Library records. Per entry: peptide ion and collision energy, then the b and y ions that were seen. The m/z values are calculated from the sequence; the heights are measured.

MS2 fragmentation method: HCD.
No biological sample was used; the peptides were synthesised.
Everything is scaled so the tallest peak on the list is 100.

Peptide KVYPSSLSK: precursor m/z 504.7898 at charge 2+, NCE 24
peak(781.409, 100.0) y7
peak(880.477, 64.6) y8
peak(618.346, 53.0) y6
peak(228.171, 15.6) b2
peak(391.234, 14.3) b3
peak(862.467, 8.2) b8
peak(775.435, 7.5) b7
peak(234.145, 7.0) y2
peak(147.113, 5.3) y1
peak(521.293, 2.6) y5
peak(434.261, 1.4) y4
peak(662.351, 1.2) b6
peak(347.229, 1.1) y3

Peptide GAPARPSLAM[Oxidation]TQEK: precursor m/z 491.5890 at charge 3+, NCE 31
peak(672.851, 100.0) y12 2+
peak(624.324, 34.5) y11 2+
peak(147.113, 20.1) y1
peak(129.066, 19.1) b2
peak(505.262, 15.3) y4
peak(652.297, 14.8) y5
peak(723.334, 10.1) y6
peak(276.155, 8.3) y2
peak(588.806, 6.0) y10 2+
peak(226.119, 4.7) b3
peak(362.171, 4.4) y6 2+
peak(404.214, 3.1) y3
peak(1020.503, 2.7) y9
peak(535.277, 2.6) b11 2+
peak(1069.546, 2.5) b11
peak(708.369, 2.3) y13 2+
peak(326.652, 1.8) y5 2+
peak(510.755, 1.8) y9 2+
peak(599.306, 1.8) b12 2+
peak(637.342, 1.6) b7

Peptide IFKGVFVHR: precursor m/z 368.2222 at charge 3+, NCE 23
peak(495.288, 100.0) y8 2+
peak(421.753, 79.6) y7 2+
peak(714.405, 42.9) y6
peak(312.178, 26.8) y2
peak(411.246, 21.4) y3
peak(558.315, 18.6) y4
peak(357.706, 10.6) y6 2+
peak(692.413, 10.0) b6
peak(175.119, 8.1) y1
peak(279.661, 8.0) y4 2+
peak(261.160, 6.9) b2
peak(545.345, 5.3) b5
peak(206.127, 4.7) y3 2+
peak(657.383, 4.0) y5
peak(156.593, 3.6) y2 2+
peak(346.710, 1.6) b6 2+
peak(464.774, 1.2) b8 2+
peak(446.276, 1.1) b4
peak(329.195, 1.1) y5 2+
peak(791.481, 0.8) b7
peak(842.500, 0.8) y7
peak(396.244, 0.6) b7 2+
peak(389.255, 0.5) b3

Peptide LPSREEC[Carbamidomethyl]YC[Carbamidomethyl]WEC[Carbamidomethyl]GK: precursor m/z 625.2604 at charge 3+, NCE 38
peak(364.165, 100.0) y3
peak(204.134, 44.2) y2
peak(679.287, 43.0) y5
peak(493.208, 38.5) y4
peak(880.845, 36.9) y13 2+
peak(839.317, 31.2) y6
peak(147.113, 24.5) y1
peak(832.319, 16.2) y12 2+
peak(872.393, 11.9) b7
peak(712.362, 10.7) b6
peak(1002.381, 8.0) y7
peak(211.144, 4.6) b2
peak(1035.456, 4.1) b8
peak(1162.411, 2.6) y8
peak(1195.487, 2.2) b9
peak(420.162, 2.1) y6 2+
peak(788.802, 2.0) y11 2+
peak(356.685, 1.3) b6 2+

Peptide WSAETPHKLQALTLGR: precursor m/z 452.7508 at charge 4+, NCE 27
peak(446.272, 100.0) y4
peak(541.306, 54.4) y15 3+
peak(617.375, 30.9) y11 2+
peak(345.224, 29.4) y3
peak(232.140, 15.9) y2
peak(559.356, 15.9) y5
peak(512.295, 15.4) y14 3+
peak(411.919, 14.3) y11 3+
peak(568.849, 12.8) y10 2+
peak(630.393, 10.9) y6
peak(732.420, 10.5) y13 2+
peak(667.899, 9.7) y12 2+
peak(445.602, 9.2) y12 3+
peak(175.119, 8.7) y1
peak(223.640, 6.5) y4 2+
peak(500.319, 5.2) y9 2+
peak(274.119, 5.1) b2
peak(488.616, 4.7) y13 3+
peak(173.116, 3.4) y3 2+
peak(758.452, 3.4) y7
peak(625.320, 2.2) b11 2+
peak(280.182, 1.9) y5 2+
peak(379.568, 1.6) y10 3+
peak(589.801, 1.3) b10 2+
peak(454.910, 1.2) b12 3+
peak(379.730, 1.2) y7 2+
peak(545.295, 1.1) b15 3+

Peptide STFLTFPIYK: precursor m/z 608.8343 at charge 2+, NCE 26
peak(768.429, 100.0) y6
peak(881.513, 56.3) y7
peak(1028.582, 41.7) y8
peak(667.381, 32.3) y5
peak(520.313, 30.9) y4
peak(336.155, 20.4) b3
peak(189.087, 17.4) b2
peak(514.794, 8.5) y8 2+
peak(310.176, 7.9) y2
peak(449.239, 6.0) b4
peak(550.287, 3.8) b5
peak(147.113, 3.6) y1
peak(441.260, 1.2) y7 2+
peak(423.260, 1.2) y3
peak(697.356, 0.9) b6
peak(565.318, 0.6) y9 2+
peak(384.718, 0.3) y6 2+